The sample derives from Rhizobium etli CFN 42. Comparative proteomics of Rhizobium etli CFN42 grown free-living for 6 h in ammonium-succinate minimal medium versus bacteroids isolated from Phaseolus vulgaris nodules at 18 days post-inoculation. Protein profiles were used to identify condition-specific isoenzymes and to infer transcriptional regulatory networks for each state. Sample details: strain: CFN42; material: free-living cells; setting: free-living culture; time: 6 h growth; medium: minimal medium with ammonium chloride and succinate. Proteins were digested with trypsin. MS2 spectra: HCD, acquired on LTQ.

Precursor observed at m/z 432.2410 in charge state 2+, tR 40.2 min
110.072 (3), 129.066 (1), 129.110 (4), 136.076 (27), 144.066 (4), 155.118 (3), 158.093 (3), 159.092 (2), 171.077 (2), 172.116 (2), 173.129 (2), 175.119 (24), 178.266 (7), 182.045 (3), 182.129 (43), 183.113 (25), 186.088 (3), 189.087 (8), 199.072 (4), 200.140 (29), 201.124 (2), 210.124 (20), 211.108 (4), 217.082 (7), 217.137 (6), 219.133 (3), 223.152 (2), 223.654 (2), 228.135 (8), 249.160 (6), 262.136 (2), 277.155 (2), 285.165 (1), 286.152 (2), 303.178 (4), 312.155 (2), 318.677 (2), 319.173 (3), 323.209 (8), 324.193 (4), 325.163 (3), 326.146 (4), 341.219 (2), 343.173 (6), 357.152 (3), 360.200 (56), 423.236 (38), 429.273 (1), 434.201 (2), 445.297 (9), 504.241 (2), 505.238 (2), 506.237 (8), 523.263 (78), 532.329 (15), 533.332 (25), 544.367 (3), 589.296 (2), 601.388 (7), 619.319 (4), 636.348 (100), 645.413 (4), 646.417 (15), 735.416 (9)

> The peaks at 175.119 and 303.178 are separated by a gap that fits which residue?
The step is 128.059; glutamine (Q) has residue mass 128.059 and matches it.

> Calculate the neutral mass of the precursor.
It is 862.467 Da, since (m/z − 1.00728) × 2 gives that value.

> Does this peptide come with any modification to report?
No, nothing to report.

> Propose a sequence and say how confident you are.
QVLYGQR
Posterior probability: 98%

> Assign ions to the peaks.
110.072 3 ?
129.066 1 ?
129.110 4 ?
136.076 27 immonium Y
144.066 4 ?
155.118 3 ?
158.093 3 y_1-NH3
159.092 2 ?
171.077 2 ?
172.116 2 ?
173.129 2 ?
175.119 24 y_1
178.266 7 ?
182.045 3 ?
182.129 43 ?
183.113 25 ?
186.088 3 internal GQ
189.087 8 ?
199.072 4 ?
200.140 29 a_2
201.124 2 ?
210.124 20 b_2-H2O
211.108 4 b_2-NH3
217.082 7 ?
217.137 6 ?
219.133 3 ?
223.152 2 ?
223.654 2 ?
228.135 8 b_2
249.160 6 internal LY-CO
262.136 2 y_4²⁺
277.155 2 internal LY
285.165 1 y_2-H2O
286.152 2 y_2-NH3
303.178 4 y_2
312.155 2 ?
318.677 2 y_5²⁺
319.173 3 ?
323.209 8 b_3-H2O
324.193 4 b_3-NH3
325.163 3 ?
326.146 4 ?
341.219 2 b_3
343.173 6 y_3-NH3
357.152 3 ?
360.200 56 y_3
423.236 38 parent-H2O²⁺
429.273 1 ?
434.201 2 ?
445.297 9 ?
504.241 2 ?
505.238 2 ?
506.237 8 y_4-NH3
523.263 78 y_4
532.329 15 ?
533.332 25 ?
544.367 3 ?
589.296 2 ?
601.388 7 ?
619.319 4 y_5-NH3
636.348 100 y_5
645.413 4 ?
646.417 15 ?
735.416 9 y_6

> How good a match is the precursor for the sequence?
The theoretical m/z is 432.2403, which gives an error of +1.6 ppm.

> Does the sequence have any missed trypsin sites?
None.